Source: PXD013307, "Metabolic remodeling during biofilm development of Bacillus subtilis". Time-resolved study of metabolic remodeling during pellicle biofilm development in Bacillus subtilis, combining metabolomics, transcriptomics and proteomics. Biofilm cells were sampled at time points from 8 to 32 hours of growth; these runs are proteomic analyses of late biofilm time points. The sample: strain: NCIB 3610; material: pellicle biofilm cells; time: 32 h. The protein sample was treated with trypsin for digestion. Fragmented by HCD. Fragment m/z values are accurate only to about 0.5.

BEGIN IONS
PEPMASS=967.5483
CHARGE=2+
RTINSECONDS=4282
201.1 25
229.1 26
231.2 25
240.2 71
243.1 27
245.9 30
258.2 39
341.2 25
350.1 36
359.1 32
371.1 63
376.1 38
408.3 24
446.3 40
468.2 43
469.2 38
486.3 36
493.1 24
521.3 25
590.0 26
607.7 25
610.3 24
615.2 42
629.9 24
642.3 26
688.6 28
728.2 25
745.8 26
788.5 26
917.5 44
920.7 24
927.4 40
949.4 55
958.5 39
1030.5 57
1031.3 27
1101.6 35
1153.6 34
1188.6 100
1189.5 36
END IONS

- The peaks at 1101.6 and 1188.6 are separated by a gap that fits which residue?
  Peak-to-peak difference 87.0; matches serine (S), residue mass 87.0.

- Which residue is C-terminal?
  Lysine, K.

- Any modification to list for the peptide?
  No modifications to list.

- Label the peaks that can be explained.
  m/z 245.9: y(2)+ +VK
m/z 359.1: y(3)+ +L
m/z 446.3: y(4)+ +S
m/z 788.5: y(7)+ +QTI
m/z 917.5: y(8)+ +E
m/z 1030.5: y(9)+ +L
m/z 1101.6: y(10)+ +A
m/z 1188.6: y(11)+ +S
m/z 258.2: b(2)+ +EK
m/z 371.1: b(3)+ +L
m/z 486.3: b(4)+ +D
m/z 229.1: y(2)-NH3+
m/z 341.2: y(3)-H2O+
m/z 240.2: b(2)-H2O+
m/z 468.2: b(4)-H2O+
m/z 615.2: b(5)-H2O+
m/z 728.2: b(6)-H2O+
m/z 642.3: y(6)-H2O+ or y(12)-H2O++
m/z 958.5: precursor-H2O++
m/z 1031.3: y(9)+ iso1
m/z 1189.5: y(11)+ iso1

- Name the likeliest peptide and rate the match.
  1) EKLDFLSALEQTISLVK, probability 99%

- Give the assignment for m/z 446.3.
  The signal at m/z 446.3 is annotated y(4)+: the last 4 residues (SLVK), charge 1+.